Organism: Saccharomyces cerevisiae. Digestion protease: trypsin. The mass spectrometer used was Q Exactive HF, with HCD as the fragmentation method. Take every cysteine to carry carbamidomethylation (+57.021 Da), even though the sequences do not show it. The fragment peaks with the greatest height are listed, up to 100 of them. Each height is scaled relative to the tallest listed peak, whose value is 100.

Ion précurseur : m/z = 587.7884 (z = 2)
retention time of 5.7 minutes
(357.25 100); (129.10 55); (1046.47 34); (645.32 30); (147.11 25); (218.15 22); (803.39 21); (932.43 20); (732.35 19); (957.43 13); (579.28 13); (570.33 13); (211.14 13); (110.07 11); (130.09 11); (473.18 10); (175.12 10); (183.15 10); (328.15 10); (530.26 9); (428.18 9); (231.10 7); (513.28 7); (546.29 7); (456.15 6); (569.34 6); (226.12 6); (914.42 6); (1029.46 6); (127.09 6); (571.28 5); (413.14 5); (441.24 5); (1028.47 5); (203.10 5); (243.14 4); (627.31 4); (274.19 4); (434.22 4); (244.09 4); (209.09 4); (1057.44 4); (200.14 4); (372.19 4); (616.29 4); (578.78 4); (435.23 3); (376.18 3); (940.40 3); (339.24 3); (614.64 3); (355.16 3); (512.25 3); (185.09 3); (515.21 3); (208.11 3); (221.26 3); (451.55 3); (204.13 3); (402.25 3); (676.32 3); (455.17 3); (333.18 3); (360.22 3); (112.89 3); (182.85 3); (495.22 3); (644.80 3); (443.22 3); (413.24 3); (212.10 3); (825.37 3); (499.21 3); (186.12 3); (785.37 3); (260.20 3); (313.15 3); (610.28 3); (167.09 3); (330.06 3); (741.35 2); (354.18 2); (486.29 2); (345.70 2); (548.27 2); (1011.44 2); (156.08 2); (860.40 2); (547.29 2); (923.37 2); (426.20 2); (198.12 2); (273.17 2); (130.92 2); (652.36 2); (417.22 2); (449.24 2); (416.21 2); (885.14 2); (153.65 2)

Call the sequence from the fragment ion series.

Precursor neutral mass is 1173.562 Da (m/z 587.7884, charge state 2+).

The y series is read from the C-terminus and starts from water plus a proton (19.018):
y1 147.11: +128.09 = K
y2 218.15: +71.04 = A
y3 333.18: +115.03 = D
y4 434.22: +101.04 = T
y6 645.32: +211.10 = a gap that fits N + P (order open)
y7 732.35: +87.03 = S
y8 803.39: +71.04 = A
y9 932.43: +129.04 = E
y10 1046.47: +114.04 = N
End of the y ladder to MH+: 128.10 = K

In the b series, reading runs from the N-terminus and begins at a proton (1.007):
b2 243.14: +242.13 = a gap that fits E + L/I, or K + N (order open)
b3 372.19: +129.05 = E
b4 443.22: +71.03 = A
b5 530.26: +87.04 = S
b6 627.31: +97.05 = P
b7 741.35: +114.04 = N
b9 957.43: +216.08 = a gap that fits D + T, or E + S (order open)
b10 1028.47: +71.04 = A
MH+ less water exceeds the last b ion by 128.09, corresponding to K

This spectrum was matched to KNEASPNTDAK, which has a computed mass of 1173.563 Da.

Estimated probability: 0.99
Annotated peaks: y1-H2O (129.10), y1-NH3 (130.09), y1 (147.11), int(SP) (185.09), y2-H2O (200.14), int(PN) (212.10), y2 (218.15), b2-NH3 (226.12), b2 (243.14), int(NE) (244.09), int(PNT) (313.15), y3 (333.18), b3-H2O (354.18), b3-NH3 (355.16), b3 (372.19), y4-H2O (416.21), b4-NH3 (426.20), int(PNTD) (428.18), y4 (434.22), b4 (443.22), int(PNTDA) (499.21), b5-H2O (512.25), b5 (530.26), precursor-H2O²⁺ (578.78), precursor-NH3²⁺ (579.28), b6-NH3 (610.28), b6 (627.31), y6 (645.32), y7 (732.35), b7 (741.35), y8-H2O (785.37), y8 (803.39), b8-NH3 (825.37), y9-H2O (914.42), y9 (932.43), b9-NH3 (940.40), b9 (957.43), b10-NH3 (1011.44), b10 (1028.47), y10 (1046.47)